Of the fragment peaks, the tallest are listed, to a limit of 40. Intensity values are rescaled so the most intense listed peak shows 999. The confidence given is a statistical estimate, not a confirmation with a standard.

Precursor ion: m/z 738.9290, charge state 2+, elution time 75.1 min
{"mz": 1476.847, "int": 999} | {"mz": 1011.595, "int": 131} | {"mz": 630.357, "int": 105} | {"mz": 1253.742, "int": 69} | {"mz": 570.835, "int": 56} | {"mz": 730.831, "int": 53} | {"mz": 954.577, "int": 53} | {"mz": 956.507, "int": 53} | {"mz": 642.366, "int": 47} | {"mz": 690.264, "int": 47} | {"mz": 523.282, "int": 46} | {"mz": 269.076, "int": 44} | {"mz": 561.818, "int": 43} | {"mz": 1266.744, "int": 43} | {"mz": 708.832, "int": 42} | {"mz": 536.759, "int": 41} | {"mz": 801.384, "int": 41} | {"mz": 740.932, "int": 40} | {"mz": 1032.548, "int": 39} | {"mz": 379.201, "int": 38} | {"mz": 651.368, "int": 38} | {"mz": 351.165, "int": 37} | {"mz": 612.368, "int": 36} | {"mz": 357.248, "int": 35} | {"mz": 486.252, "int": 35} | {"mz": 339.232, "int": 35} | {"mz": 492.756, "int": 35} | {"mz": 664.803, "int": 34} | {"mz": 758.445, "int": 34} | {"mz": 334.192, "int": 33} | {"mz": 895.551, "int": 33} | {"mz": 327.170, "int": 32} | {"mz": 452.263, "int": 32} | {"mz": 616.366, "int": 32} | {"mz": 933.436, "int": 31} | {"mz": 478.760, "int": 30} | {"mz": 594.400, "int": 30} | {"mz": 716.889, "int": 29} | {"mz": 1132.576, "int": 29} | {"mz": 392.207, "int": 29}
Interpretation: (pyro)-QLLQGPVKPLSWK
Certainty: very likely, 90%
Modified residues: cyclisation to pyroglutamate on the N-terminus; Chemical formula: C71H113N17O17; Matched intensity: 52%; Backbone bonds with an ion: 4 of 12; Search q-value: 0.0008; Order not shown by the fragments: Q1-Q4, P6-V7, P9-K13
Peaks accounted for: b5 at 523.282, y10-NH3²⁺ at 561.818, y5 at 630.357, y6 at 758.445, y8 at 954.577, y9 at 1011.595, precursor at 1476.847

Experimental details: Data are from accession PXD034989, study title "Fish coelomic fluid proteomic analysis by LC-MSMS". The digestion used trypsin. Instrument = timsTOF Pro.